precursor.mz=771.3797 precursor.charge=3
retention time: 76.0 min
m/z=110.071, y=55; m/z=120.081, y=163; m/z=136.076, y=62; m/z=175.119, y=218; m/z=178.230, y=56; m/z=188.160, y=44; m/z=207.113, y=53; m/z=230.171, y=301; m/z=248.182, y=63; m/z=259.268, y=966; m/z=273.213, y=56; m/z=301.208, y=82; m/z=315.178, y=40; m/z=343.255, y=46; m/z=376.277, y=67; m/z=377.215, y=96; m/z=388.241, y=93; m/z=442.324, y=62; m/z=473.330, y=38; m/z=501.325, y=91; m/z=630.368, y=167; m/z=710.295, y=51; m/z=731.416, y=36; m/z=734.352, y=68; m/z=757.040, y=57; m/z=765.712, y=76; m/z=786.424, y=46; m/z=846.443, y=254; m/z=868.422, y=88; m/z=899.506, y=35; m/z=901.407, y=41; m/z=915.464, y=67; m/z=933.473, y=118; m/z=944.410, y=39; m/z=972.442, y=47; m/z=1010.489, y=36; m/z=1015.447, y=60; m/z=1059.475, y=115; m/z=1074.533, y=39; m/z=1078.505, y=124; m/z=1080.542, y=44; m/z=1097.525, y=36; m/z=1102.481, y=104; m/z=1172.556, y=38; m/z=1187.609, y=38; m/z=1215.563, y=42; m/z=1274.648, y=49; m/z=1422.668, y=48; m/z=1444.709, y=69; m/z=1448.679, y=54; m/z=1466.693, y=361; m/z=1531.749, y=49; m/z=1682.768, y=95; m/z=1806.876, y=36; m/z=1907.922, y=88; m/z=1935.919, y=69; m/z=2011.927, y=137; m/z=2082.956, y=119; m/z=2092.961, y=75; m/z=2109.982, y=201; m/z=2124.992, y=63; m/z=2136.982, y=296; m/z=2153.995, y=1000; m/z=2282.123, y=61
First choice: none found
Precursor neutral mass: 2311.117 Da

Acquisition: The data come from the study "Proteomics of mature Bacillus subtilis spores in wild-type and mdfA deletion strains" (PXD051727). Species sampled: Bacillus subtilis PY79. Conditions of this sample: strain: PY79; material: mature spores; extract: high pH reversed-phase peptide fraction; fraction: 4. The peptides come from proteins digested with trypsin. Acquired on Orbitrap Fusion.